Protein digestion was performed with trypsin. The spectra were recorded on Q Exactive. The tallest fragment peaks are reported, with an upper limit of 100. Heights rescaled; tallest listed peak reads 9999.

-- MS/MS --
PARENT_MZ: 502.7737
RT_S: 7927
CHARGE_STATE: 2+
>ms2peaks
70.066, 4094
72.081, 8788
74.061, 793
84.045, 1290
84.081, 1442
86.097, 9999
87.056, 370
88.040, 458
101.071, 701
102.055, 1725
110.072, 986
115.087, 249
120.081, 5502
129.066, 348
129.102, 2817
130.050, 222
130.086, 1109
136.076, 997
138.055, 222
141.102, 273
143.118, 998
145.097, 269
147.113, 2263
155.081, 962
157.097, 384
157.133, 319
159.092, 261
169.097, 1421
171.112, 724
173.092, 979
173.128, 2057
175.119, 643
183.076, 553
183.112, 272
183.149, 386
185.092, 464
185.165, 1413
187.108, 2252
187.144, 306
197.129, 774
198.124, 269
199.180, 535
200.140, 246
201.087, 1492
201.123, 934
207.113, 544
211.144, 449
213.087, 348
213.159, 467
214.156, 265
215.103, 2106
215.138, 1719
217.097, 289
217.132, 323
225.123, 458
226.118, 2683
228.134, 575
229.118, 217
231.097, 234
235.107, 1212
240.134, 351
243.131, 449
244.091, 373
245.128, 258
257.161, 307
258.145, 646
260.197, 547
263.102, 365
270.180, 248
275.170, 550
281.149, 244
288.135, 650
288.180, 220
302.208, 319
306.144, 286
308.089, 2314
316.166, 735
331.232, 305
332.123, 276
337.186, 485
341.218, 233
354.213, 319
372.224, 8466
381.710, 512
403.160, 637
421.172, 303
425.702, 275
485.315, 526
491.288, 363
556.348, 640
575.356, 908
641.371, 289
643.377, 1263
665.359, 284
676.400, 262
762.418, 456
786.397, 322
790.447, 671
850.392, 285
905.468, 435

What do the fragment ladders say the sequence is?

A neutral mass of 1003.533 Da follows from the precursor at m/z 502.7737 with charge 2+.

y series, read from the C-terminus, beginning at water plus a proton (19.018):
y1 147.113: +128.095 = K
y2 275.170: +128.057 = Q
y3 372.224: +97.054 = P
y5 556.348: +184.124 = a mass that would fit A + L/I
y6 643.377: +87.029 = S
y7 790.447: +147.070 = F
y8 905.468: +115.021 = D
From the last y ion up to MH+: 99.07 = V

Result: VDFS<gap 184.124>PQK, incomplete where a mass is shown.

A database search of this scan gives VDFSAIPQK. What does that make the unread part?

The gap of 184.124 is AI, calculated 184.121.
Peptide mass: 1003.534 Da (calculated).

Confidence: very high, 99%
Identified fragments:
Imm-P	70.066
Imm-V	72.081
Imm-Q-17	84.045
Imm-K-17	84.081
Imm-L/I	86.097
Imm-D	88.040
Imm-Q	101.071
Imm-F	120.081
y1-18	129.102
y1-17	130.086
y1	147.113
internal IP-28	183.149
a2	187.108
internal PQ-28	198.124
internal FS-28	207.113
internal IP	211.144
b2	215.103
internal FS-18	217.097
internal PQ	226.118
internal FS	235.107
y2-18	257.161
y2-17	258.145
internal DF	263.102
y2	275.170
internal FSA-18	288.135
internal FSA	306.144
y3-18	354.213
y3	372.224
internal DFSA	421.172
y5	556.348
y6	643.377
y7	790.447
y8	905.468